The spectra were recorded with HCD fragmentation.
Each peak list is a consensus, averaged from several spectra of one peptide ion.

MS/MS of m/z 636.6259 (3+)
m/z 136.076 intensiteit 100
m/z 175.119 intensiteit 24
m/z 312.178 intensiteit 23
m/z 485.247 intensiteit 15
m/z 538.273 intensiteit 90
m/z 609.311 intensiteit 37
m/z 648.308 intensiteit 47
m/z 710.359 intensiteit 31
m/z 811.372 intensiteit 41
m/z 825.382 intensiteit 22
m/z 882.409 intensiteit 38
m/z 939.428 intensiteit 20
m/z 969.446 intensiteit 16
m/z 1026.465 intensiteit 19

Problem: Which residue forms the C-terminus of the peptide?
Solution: Residue: arginine (R).

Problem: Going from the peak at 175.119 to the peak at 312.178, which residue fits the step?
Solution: The spacing comes out at 137.059. That corresponds to histidine (H), residue mass 137.059.

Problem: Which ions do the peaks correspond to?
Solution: 136.08 [imm. Y], 175.12 [y1], 312.18 [y2], 485.25 [b4], 538.27 [y4], 609.31 [y5], 648.31 [b5], 710.36 [y6], 811.37 [b6], 825.38 [y7], 882.41 [b7], 939.43 [y8], 969.45 [b8], 1026.47 [y9]

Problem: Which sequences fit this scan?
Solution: QRAEYYASNDTAPEHR
Estimated confidence: 0.98

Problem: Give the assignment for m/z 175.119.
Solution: m/z 175.119: y1, the last residue (R), charge 1+.

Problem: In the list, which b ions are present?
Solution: b4, b5, b6, b7 and b8.